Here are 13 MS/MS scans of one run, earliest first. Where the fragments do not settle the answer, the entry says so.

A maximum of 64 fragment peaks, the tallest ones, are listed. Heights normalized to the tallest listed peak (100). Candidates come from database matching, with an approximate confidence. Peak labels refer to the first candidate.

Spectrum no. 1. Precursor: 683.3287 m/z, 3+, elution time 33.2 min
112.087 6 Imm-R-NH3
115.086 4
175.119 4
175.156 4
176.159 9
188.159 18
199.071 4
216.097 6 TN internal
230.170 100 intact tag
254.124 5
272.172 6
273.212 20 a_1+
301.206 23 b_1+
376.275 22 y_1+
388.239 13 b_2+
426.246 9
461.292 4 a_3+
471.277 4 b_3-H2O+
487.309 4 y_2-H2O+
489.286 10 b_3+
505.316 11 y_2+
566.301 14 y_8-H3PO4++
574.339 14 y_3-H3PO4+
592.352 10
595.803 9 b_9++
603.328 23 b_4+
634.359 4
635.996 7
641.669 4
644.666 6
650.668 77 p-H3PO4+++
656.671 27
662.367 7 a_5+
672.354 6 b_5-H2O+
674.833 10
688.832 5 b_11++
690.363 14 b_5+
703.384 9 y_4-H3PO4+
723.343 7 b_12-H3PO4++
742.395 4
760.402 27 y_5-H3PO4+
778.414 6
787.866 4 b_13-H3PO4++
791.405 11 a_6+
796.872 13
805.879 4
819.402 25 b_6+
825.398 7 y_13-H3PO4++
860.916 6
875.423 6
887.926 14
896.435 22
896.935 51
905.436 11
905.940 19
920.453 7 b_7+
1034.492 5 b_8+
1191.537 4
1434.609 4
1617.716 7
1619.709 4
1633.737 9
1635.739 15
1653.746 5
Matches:
1) [TMT6plex]-ASTNSETNRGES[Phospho]EK[TMT6plex] (0.99)
Precursor mass error: +0.9 ppm
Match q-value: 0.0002
Taxon: Homo sapiens

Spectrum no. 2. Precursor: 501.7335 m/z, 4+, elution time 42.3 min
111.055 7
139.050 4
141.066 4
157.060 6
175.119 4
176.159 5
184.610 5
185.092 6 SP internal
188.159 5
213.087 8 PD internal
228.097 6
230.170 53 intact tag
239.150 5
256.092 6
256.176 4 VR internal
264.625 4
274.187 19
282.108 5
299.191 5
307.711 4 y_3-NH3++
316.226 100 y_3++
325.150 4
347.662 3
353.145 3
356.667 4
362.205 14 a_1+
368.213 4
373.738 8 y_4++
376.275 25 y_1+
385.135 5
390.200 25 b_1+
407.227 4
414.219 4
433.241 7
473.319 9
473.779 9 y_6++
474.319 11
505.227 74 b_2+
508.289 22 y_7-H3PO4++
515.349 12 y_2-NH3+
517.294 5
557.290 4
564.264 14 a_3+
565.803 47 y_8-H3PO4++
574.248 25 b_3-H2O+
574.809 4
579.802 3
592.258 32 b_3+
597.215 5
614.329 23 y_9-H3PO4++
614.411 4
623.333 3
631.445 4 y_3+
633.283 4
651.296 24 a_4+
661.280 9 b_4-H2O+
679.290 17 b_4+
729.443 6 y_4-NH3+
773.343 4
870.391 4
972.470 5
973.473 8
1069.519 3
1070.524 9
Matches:
1) [TMT6plex]-C[Carbamidomethyl]DSSPDS[Phospho]AEDVRK[TMT6plex] (0.95)
Precursor mass error: -1.2 ppm

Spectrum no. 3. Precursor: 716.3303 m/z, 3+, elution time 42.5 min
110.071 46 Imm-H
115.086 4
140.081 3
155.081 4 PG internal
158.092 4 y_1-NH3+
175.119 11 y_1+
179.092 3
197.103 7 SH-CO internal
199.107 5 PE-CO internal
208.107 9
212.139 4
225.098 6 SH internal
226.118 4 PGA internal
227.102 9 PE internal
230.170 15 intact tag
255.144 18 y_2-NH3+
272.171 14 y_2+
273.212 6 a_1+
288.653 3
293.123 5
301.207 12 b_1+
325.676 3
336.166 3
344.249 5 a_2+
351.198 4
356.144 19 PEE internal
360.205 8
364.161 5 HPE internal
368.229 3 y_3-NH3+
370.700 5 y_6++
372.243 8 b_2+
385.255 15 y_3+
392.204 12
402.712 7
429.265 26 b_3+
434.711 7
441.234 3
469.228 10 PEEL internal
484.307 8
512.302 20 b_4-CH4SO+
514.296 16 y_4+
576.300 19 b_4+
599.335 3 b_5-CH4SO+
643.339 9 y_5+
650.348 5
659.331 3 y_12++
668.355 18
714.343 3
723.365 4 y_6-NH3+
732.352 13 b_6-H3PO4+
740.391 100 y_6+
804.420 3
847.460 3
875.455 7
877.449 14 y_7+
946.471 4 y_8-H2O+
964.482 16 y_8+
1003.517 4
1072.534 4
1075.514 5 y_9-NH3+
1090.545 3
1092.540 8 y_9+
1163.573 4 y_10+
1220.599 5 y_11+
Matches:
1) [TMT6plex]-AAGM[Oxidation]SS[Phospho]PGAQSHPEELPR (0.80)
2) [TMT6plex]-AAGM[Oxidation]S[Phospho]SPGAQSHPEELPR (0.20)
The doubt is over which residue is modified.
Taxon: Homo sapiens

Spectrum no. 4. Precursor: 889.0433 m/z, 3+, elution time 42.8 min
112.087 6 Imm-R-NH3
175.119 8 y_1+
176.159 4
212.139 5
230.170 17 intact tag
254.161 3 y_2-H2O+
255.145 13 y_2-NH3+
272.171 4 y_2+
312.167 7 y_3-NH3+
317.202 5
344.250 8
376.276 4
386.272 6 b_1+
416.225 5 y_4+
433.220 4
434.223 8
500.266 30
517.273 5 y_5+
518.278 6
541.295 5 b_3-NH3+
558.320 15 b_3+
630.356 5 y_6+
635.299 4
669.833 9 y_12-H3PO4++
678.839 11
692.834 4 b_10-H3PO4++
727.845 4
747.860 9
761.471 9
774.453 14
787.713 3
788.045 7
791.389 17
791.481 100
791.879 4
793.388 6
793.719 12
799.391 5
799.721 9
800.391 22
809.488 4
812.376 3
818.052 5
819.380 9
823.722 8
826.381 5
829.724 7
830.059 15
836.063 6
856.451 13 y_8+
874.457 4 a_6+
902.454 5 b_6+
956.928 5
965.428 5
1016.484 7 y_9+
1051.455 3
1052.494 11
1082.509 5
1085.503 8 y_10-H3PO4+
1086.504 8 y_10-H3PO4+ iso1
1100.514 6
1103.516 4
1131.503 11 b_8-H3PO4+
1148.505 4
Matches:
1) [TMT6plex]-RGDSQEC[Carbamidomethyl]S[Phospho]PRS[Phospho]C[Carbamidomethyl]PELTSGPR (0.95)
Precursor mass error: +2.1 ppm
Taxon: Homo sapiens

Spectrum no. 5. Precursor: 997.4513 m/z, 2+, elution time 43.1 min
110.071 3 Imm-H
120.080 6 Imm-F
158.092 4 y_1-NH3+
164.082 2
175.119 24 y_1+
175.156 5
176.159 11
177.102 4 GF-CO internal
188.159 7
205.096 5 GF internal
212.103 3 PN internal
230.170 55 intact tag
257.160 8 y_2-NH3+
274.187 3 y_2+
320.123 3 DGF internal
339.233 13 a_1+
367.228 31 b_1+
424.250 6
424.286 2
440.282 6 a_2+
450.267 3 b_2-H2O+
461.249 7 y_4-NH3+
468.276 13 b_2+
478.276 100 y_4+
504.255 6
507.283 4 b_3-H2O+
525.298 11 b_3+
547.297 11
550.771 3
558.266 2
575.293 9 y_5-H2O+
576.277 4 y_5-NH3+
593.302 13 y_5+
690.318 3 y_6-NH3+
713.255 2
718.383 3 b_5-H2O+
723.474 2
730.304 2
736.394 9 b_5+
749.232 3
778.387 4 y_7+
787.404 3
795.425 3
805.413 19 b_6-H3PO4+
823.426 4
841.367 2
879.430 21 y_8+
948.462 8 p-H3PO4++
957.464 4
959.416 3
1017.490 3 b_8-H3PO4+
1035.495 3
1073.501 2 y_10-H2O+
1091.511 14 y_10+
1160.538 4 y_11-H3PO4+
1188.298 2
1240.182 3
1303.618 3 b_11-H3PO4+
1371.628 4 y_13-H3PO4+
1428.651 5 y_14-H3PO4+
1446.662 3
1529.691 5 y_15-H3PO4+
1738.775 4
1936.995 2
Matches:
1) [TMT6plex]-HTGPNS[Phospho]PDTANDGFVR (0.99)
Precursor mass error: -0.7 ppm

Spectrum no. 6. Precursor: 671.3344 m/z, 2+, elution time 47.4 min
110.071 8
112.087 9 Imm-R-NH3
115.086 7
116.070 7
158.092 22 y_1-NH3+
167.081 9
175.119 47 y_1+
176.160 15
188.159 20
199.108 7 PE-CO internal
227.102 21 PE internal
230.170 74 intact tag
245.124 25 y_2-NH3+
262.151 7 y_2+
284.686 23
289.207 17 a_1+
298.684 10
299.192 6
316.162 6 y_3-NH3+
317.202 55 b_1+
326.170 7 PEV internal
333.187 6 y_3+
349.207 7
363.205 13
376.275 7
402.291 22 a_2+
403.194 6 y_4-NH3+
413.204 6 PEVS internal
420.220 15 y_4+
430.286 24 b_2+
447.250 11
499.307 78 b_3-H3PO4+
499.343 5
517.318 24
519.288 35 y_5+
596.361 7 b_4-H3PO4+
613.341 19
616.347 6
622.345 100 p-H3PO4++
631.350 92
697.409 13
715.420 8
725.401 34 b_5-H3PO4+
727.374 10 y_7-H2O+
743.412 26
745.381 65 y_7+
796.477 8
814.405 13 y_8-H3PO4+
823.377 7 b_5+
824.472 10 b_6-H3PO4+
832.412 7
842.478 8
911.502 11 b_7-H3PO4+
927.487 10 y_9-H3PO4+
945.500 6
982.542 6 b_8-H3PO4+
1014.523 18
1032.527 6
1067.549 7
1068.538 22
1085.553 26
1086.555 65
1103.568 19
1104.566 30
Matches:
1) [TMT6plex]-SIS[Phospho]PEVSASR (0.99)
Precursor mass error: +0.2 ppm
Taxon: Homo sapiens

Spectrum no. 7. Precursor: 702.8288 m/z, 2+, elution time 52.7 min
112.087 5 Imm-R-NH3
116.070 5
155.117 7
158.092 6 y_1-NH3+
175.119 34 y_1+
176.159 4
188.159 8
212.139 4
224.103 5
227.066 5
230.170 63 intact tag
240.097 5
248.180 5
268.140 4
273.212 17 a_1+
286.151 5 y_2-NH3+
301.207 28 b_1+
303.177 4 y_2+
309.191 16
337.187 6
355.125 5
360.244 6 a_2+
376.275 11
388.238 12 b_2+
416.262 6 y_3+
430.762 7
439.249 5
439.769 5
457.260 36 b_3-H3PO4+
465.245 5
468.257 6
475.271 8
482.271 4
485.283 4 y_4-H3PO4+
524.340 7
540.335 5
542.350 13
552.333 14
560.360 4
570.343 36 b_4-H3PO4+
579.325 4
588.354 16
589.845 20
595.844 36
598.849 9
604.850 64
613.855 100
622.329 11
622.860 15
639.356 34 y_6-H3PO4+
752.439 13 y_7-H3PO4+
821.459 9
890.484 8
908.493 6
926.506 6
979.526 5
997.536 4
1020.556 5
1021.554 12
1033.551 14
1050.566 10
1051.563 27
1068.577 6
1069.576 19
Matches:
1) [TMT6plex]-ASS[Phospho]LPGS[Phospho]LQR (0.95)
Precursor mass error: +1.2 ppm
Taxon: Homo sapiens

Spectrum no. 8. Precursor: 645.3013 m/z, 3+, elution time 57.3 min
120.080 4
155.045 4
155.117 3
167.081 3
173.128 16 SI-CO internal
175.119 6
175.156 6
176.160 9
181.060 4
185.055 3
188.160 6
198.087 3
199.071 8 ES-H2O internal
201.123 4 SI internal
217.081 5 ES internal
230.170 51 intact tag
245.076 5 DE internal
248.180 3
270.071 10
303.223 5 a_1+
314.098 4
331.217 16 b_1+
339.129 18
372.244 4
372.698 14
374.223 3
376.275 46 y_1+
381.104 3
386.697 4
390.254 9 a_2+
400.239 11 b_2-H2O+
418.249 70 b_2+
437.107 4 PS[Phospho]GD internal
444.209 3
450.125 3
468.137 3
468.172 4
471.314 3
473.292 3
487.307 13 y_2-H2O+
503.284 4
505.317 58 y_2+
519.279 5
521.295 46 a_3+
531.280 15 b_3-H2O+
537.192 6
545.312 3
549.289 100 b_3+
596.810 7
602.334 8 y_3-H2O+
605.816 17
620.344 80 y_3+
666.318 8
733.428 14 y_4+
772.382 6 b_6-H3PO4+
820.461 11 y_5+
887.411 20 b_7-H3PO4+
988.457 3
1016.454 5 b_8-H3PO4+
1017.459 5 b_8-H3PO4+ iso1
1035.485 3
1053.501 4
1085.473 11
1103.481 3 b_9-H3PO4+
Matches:
1) [TMT6plex]-TSMPS[Phospho]GDESIDEK[TMT6plex] (0.99)
Precursor mass error: +1.4 ppm
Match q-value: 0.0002
Taxon: Homo sapiens

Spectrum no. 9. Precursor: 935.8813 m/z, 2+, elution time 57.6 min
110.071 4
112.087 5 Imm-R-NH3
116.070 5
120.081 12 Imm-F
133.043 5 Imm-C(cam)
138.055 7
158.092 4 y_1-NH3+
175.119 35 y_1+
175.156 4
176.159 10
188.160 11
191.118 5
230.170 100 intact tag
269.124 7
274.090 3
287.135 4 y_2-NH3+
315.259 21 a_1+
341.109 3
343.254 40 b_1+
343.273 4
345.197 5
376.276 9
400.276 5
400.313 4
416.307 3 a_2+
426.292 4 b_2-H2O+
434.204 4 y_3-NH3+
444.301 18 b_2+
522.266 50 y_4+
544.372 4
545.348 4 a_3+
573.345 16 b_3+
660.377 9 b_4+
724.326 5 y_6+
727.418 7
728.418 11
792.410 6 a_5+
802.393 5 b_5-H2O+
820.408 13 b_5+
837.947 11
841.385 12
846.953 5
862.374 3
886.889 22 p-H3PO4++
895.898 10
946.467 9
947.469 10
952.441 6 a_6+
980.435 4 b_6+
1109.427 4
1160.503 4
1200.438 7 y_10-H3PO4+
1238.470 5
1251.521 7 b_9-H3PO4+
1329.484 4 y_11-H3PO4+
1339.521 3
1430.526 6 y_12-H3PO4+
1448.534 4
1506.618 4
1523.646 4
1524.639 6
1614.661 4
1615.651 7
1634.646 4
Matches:
1) [TMT6plex]-LTESC[Carbamidomethyl]C[Carbamidomethyl]S[Phospho]SDAFER (0.95)
Precursor mass error: +0.2 ppm
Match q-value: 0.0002
Taxon: Homo sapiens

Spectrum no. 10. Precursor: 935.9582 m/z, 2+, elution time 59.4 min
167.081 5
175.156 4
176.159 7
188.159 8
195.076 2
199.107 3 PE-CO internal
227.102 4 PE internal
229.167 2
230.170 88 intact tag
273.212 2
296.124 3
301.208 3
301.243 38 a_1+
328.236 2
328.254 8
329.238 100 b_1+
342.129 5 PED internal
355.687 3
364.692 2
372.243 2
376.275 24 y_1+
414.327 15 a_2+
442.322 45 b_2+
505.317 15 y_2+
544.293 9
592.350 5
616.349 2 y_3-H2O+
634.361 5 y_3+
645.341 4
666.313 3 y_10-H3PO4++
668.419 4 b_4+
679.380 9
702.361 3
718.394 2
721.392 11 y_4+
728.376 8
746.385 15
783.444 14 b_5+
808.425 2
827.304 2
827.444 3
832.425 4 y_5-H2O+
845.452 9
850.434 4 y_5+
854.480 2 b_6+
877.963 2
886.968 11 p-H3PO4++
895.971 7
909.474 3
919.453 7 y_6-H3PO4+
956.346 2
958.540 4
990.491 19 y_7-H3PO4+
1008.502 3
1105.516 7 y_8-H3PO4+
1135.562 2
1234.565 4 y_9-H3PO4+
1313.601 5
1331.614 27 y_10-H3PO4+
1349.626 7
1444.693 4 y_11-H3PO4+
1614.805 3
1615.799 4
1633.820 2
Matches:
1) [TMT6plex]-VIPEDAS[Phospho]ESEEK[TMT6plex] (0.99)
Precursor mass error: +0.2 ppm
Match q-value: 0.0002
Taxon: Homo sapiens

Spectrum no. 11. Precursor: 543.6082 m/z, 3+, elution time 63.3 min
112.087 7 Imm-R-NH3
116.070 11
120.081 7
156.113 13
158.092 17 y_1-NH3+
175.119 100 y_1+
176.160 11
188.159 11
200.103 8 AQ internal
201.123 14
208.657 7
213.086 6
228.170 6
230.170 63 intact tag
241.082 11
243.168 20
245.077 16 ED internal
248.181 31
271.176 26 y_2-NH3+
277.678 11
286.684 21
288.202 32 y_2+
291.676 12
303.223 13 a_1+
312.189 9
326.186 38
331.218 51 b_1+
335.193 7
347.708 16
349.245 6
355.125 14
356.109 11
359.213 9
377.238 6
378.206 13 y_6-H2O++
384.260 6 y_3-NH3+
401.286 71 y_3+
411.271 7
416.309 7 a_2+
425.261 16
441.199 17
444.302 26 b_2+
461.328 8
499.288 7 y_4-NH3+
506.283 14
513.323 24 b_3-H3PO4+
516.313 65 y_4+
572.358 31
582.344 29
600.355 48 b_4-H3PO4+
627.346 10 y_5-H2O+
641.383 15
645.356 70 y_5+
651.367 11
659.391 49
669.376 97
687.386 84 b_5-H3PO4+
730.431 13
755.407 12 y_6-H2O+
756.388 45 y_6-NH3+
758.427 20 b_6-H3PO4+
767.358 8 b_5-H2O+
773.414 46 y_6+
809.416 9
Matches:
1) [TMT6plex]-TLS[Phospho]SSAQEDIIR (0.80)
2) [TMT6plex]-TLSS[Phospho]SAQEDIIR (0.15)
The doubt is over which residue is modified.
Taxon: Homo sapiens

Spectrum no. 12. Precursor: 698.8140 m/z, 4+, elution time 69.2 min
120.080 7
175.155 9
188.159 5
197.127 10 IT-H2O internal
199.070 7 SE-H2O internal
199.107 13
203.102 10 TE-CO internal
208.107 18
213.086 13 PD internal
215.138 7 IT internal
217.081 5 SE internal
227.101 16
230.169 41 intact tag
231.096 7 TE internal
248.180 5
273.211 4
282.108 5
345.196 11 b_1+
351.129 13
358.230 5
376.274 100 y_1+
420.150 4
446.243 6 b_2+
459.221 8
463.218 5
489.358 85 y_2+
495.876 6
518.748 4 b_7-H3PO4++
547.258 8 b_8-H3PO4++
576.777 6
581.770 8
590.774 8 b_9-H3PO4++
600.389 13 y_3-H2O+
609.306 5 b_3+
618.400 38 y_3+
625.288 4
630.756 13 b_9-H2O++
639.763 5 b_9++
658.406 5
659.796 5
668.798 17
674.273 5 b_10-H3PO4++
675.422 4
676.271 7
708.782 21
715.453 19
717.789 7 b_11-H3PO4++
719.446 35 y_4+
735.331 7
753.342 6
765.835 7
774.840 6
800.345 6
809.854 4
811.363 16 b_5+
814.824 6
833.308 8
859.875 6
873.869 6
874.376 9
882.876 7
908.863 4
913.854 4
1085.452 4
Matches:
1) [TMT6plex]-DTYSDRS[Phospho]GSS[Phospho]SPDSEITELK[TMT6plex] (0.40)
2) [TMT6plex]-DTYSDRS[Phospho]GSSS[Phospho]PDSEITELK[TMT6plex] (0.30)
3) [TMT6plex]-DTYSDRS[Phospho]GS[Phospho]SSPDSEITELK[TMT6plex] (0.20)
The doubt is over which residue is modified.
Taxon: Homo sapiens

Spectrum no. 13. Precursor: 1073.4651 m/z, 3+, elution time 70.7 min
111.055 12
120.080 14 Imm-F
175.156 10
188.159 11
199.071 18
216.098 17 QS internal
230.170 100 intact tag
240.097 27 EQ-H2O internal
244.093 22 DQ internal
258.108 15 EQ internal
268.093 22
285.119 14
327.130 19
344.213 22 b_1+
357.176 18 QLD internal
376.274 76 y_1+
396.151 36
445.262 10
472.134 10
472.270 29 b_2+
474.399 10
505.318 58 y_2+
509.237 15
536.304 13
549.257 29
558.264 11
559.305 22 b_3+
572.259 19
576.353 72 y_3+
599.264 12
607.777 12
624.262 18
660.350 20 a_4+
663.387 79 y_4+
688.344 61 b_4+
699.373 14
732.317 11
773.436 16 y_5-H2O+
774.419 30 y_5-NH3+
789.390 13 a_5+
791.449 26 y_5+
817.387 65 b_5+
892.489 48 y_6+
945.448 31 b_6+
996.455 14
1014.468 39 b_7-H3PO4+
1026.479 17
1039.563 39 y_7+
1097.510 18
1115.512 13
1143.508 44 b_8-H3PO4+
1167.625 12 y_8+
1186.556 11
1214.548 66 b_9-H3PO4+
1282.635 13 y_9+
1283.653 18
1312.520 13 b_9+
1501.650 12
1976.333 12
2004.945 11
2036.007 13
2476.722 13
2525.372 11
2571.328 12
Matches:
1) [TMT6plex]-NQSEEQS[Phospho]EASS[Phospho]EQLDQFTQSAEK[TMT6plex] (0.80)
2) [TMT6plex]-NQSEEQS[Phospho]EAS[Phospho]SEQLDQFTQSAEK[TMT6plex] (0.20)
The doubt is over which residue is modified.
Taxon: Homo sapiens

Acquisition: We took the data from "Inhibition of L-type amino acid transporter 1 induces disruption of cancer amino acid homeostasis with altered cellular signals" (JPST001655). organism=Homo sapiens. Phosphoproteomics of three human biliary tract cancer cell lines treated briefly with the LAT1 inhibitor JPH203 versus untreated controls. Cells were treated for 15 or 30 minutes to find immediate phosphorylation signaling changes. The sample: material: biliary tract cancer cells; strain: KKU-100; time: 30 min; extract: Fe(III)-IMAC phosphopeptide enrichment. Proteolysis was carried out with trypsin. The experiment used Q Exactive as its mass spectrometer.